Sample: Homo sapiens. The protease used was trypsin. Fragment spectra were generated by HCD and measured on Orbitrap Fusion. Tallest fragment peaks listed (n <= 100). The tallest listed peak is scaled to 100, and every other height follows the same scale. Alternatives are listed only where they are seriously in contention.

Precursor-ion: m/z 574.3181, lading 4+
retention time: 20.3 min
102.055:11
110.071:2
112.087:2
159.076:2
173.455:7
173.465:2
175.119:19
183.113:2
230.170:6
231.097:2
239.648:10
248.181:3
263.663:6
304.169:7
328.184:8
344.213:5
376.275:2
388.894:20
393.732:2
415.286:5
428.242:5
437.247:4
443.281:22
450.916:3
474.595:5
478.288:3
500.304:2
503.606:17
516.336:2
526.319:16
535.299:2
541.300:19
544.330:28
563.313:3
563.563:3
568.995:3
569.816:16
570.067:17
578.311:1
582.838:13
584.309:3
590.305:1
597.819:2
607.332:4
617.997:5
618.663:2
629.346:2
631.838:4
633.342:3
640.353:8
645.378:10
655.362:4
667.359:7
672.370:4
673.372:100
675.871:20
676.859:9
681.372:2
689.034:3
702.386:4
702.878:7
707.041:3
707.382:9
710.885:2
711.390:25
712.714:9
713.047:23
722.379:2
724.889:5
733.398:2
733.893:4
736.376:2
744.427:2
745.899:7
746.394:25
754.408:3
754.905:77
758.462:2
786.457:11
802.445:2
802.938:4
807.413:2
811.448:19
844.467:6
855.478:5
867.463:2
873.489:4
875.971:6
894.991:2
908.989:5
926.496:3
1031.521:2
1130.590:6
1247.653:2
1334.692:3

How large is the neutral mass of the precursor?
Evaluating 4 × (m/z − 1.00728) gives 2293.243 Da.

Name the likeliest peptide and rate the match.
(tmt)-GGVTEISAADK(tmt)AEEFRR (confidence 0.99)

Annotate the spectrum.
175.119	y1
478.288	y3
239.648	y3^2
607.332	y4
304.169	y4^2
736.376	y5
807.413	y6
582.838	y7^2
388.894	y7^3
640.353	y8^2
675.871	y9^2
450.916	y9^3
711.390	y10^2
474.595	y10^3
754.905	y11^2
503.606	y11^3
811.448	y12^2
541.300	y12^3
875.971	y13^2
584.309	y13^3
926.496	y14^2
617.997	y14^3
344.213	b2
443.281	b3
544.330	b4
673.372	b5
786.457	b6
873.489	b7
1130.590	b10
744.427	b11^2
844.467	b13^2
908.989	b14^2
707.382	b16^3
590.305	y4-NH3
631.838	y8-NH3^2
667.359	y9-NH3^2
702.386	y10-H2O^2
702.878	y10-NH3^2
745.899	y11-H2O^2
746.394	y11-NH3^2
802.445	y12-H2O^2
802.938	y12-NH3^2
867.463	y13-NH3^2
526.319	b4-H2O
655.362	b5-H2O
855.478	b7-H2O
415.286	a3
516.336	a4
645.378	a5
758.462	a6
569.816	precursor-H2O^4
570.067	precursor-NH3^4
159.076	SA internal
231.097	TE internal
102.055	imm(E)
112.087	imm(R-NH3)
230.170	intact tag

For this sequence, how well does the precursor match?
Calculated m/z: 574.3181; error: 0.0 ppm.

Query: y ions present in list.
y1, y3, y4, y5, y6, y7, y8, y9, y10, y11, y12, y13 and y14.

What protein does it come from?
Xaa-Pro aminopeptidase 1 (XPNPEP1, Q9NQW7), residues 355 to 371.

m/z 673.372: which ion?
At m/z 673.372 the ion is b5, which denotes the first 5 residues (GGVTE), charge 1+.